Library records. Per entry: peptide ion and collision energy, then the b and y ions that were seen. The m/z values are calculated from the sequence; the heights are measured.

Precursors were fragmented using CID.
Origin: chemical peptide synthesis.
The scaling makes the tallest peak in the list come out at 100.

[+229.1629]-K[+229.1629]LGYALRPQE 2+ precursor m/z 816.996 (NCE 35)
357.201 1 y6++
373.172 14 y3
496.321 20 b5++
523.785 2 y9++
529.273 16 y4
552.863 23 b6++
587.428 47 b1
630.913 100 b7++
642.357 11 y5
679.440 23 b8++
700.512 21 b2
713.394 11 y6
743.469 98 b9++
757.534 15 b3
876.457 4 y7
920.597 11 b4
933.479 39 y8
991.634 15 b5
1046.563 50 y9
1104.718 19 b6
1260.819 11 b7

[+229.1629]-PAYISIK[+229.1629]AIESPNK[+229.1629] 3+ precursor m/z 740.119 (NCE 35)
376.276 12 y1
398.260 4 b2
490.319 4 y2
561.323 11 b3
587.371 36 y3
616.394 36 b7++
651.913 50 b8++
672.916 19 y8++
674.403 72 y4
708.455 39 b9++
729.458 8 y9++
761.440 7 b5
772.974 100 y10++
803.446 35 y5
816.492 40 b11++
829.516 19 y11++
865.019 4 b12++
874.524 6 b6
911.048 10 y12++
916.530 17 y6
922.040 7 b13++
946.567 3 y13++
987.567 17 y7
1231.781 1 b7
1344.825 3 y8
1544.945 3 y10

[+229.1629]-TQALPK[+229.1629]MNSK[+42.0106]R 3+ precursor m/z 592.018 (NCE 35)
173.116 2 y2++
175.119 14 y1
216.632 2 y3++
273.653 3 y4++
331.218 23 b1
339.174 2 y5++
345.224 14 y2
432.257 7 y3
459.276 29 b2
517.803 4 y6++
530.314 100 b3
546.299 13 y4
549.358 61 b6++
566.329 100 y7++
614.878 22 b7++
622.871 21 y8++
643.398 90 b4
658.390 90 y9++
671.899 50 b8++
677.340 13 y5
715.416 44 b9++
722.419 57 y10++
740.450 4 b5
800.468 79 b10++
1034.598 2 y6
1097.708 1 b6
1131.651 20 y7
1228.749 1 b7
1244.735 2 y8
1315.772 1 y9
1429.824 2 b9
1443.830 1 y10

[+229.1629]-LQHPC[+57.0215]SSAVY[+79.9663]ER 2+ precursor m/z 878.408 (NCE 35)
304.162 2 y2
343.254 20 b1
402.668 1 y6++
446.184 2 y7++
471.313 49 b2
520.263 2 b7++
526.199 3 y8++
547.191 22 y3
555.782 4 b8++
574.726 3 y9++
605.316 5 b9++
608.372 73 b3
643.255 5 y10++
646.260 8 y4
705.424 4 b4
707.284 6 y11++
717.297 14 y5
726.831 11 b10++
791.352 9 b11++
804.329 15 y6
865.455 6 b5
891.361 10 y7
952.487 3 b6
1039.519 7 b7
1051.391 11 y8
1110.556 9 b8
1148.444 100 y9
1209.625 17 b9
1285.503 16 y10
1452.654 6 b10
1581.697 18 b11

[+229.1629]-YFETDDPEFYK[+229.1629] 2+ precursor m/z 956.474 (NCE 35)
376.276 6 y1
393.234 7 b1
539.339 7 y2
540.302 7 b2
669.345 12 b3
686.407 13 y3
770.392 4 b4
815.450 2 y4
885.419 33 b5
912.503 100 y5
1000.446 88 b6
1027.530 21 y6
1142.557 3 y7
1226.542 6 b8
1243.604 7 y8
1372.647 3 y9
1373.610 4 b9
1519.715 5 y10
1536.673 2 b10

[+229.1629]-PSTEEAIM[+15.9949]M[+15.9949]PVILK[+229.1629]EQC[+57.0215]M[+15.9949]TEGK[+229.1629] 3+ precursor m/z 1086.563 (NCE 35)
433.297 50 y2
773.388 50 b5
844.425 100 b6
905.994 100 y11++
957.509 100 b7
970.453 50 y6
1004.055 100 y13++
1016.067 100 b14++
1227.555 50 y8
1413.196 50 b20++

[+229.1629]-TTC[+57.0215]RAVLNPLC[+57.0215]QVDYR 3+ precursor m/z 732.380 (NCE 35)
331.218 1 b1
338.182 28 y2
516.297 1 b7++
525.755 1 y8++
573.319 6 b8++
592.296 1 b3
621.845 1 b9++
678.387 5 b10++
680.336 2 y5
688.853 1 y11++
724.372 2 y12++
748.397 1 b4
758.402 5 b11++
802.422 1 y13++
819.434 1 b5
822.432 5 b12++
840.367 2 y6
871.966 4 b13++
918.503 2 b6
929.479 100 b14++
932.961 2 y15++
1011.011 4 b15++
1031.587 2 b7
1050.504 3 y8
1145.630 3 b8

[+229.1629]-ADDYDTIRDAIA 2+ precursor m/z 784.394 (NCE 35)
301.207 7 b1
329.698 2 y6++
389.203 2 y4
416.234 26 b2
531.261 59 b3
545.304 4 y5
576.780 4 y10++
590.296 16 b8++
634.294 4 y11++
647.809 64 b9++
658.388 8 y6
683.328 39 b10++
694.325 10 b4
739.870 100 b11++
759.436 69 y7
809.352 66 b5
874.463 5 y8
910.399 11 b6
1023.483 6 b7
1037.526 50 y9
1152.553 22 y10
1267.580 6 y11

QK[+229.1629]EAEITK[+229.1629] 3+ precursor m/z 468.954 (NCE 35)
239.165 4 y2++
243.666 3 b2++
295.707 10 y3++
308.187 8 b3++
343.705 19 b4++
360.229 4 y4++
376.276 56 y1
395.747 7 y5++
408.227 49 b5++
460.269 100 y6++
477.323 74 y2
486.324 8 b2
515.293 38 b7++
590.407 27 y3
615.366 10 b3
638.897 3 y7++
686.403 4 b4
719.450 11 y4
790.487 3 y5
815.446 4 b5

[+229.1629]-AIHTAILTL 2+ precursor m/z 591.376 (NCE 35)
233.150 6 y2
326.703 6 b4++
346.234 6 y3
362.221 34 b5++
414.291 1 b2
418.763 100 b6++
441.276 3 y8++
459.318 3 y4
475.305 91 b7++
525.829 97 b8++
551.350 7 b3
652.398 3 b4
723.435 13 b5
836.519 24 b6
949.603 9 b7

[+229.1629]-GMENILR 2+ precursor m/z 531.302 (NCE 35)
175.119 34 y1
287.192 6 b1
288.203 5 y2
401.287 6 y3
418.232 15 b2
515.330 47 y4
547.275 41 b3
644.373 8 y5
661.318 75 b4
774.402 100 b5
775.413 44 y6
887.486 67 b6

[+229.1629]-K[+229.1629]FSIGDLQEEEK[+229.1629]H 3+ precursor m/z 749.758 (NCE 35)
294.218 1 b1++
367.752 3 b2++
386.214 1 y4++
411.268 11 b3++
450.735 1 y5++
467.810 7 b4++
496.321 5 b5++
513.335 15 y2
514.764 4 y6++
553.834 100 b6++
571.306 14 y7++
587.428 5 b1
610.376 25 b7++
628.820 1 y8++
642.377 12 y3
657.330 3 y9++
674.405 47 b8++
713.872 1 y10++
734.497 11 b2
738.927 8 b9++
771.420 14 y4
803.448 25 b10++
821.529 3 b3
830.923 1 y12++
867.969 30 b11++
900.462 21 y5
934.613 4 b4
991.634 3 b5
1028.521 7 y6
1046.598 60 b12++
1106.661 19 b6
1141.605 22 y7
1219.745 5 b7
1256.632 1 y8
1313.653 4 y9
1347.804 3 b8
1476.846 1 b9
1734.931 1 b11

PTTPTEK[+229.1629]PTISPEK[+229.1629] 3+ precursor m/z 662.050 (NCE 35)
199.108 2 b2
300.155 5 b3
301.689 4 y3++
345.205 2 y4++
376.276 9 y1
492.782 30 b7++
498.256 1 b5
500.797 10 y7++
505.318 1 y2
541.308 4 b8++
591.832 9 b9++
602.371 34 y3
627.298 33 b6
648.374 24 b10++
679.426 16 y8++
689.403 38 y4
691.890 22 b11++
743.948 5 y9++
794.472 5 y10++
802.487 6 y5
804.938 1 b13++
842.998 100 y11++
893.522 23 y12++
903.535 3 y6
944.046 6 y13++
984.556 7 b7
1000.588 26 y7

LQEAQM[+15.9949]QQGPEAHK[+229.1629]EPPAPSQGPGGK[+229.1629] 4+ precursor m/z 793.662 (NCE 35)
242.150 3 b2
294.189 31 y4++
322.700 19 y5++
371.193 5 b3
376.276 7 y1
386.729 4 y6++
430.245 1 y7++
433.297 15 y2
442.230 3 b4
478.772 24 y8++
490.319 21 y3
514.290 2 y9++
570.288 3 b5
587.371 58 y4
607.975 6 b14+++
611.343 26 y11++
615.684 3 y14+++
639.363 5 y15+++
644.393 39 y5
650.990 5 b15+++
675.864 1 y12++
714.728 10 y17+++
715.691 5 b17+++
717.324 3 b6
732.830 5 b13++
733.736 34 y18+++
739.370 11 b18+++
771.721 23 b19+++
772.451 21 y6
776.422 12 y19+++
800.732 2 b20+++
819.108 8 y20+++
843.418 34 b21+++
845.382 6 b7
854.493 2 y13++
859.484 3 y7
862.425 100 b22+++
868.120 19 y21+++
894.776 8 b23+++
911.459 13 b14++
913.783 15 b24+++
923.023 2 y14++
932.791 5 b25+++
934.485 16 y23+++
956.536 10 y8
958.541 2 y15++
973.441 5 b8
975.981 25 b15++
977.499 51 y24+++
1024.507 2 b16++
1030.462 2 b9
1071.589 1 y17++
1073.033 3 b17++
1100.100 4 y18++
1108.552 45 b18++
1127.515 5 b10
1157.078 1 b19++
1164.129 1 y19++
1200.594 7 b20++
1221.679 1 y11
1256.558 6 b11
1264.624 28 b21++
1293.134 43 b22++
1327.595 1 b12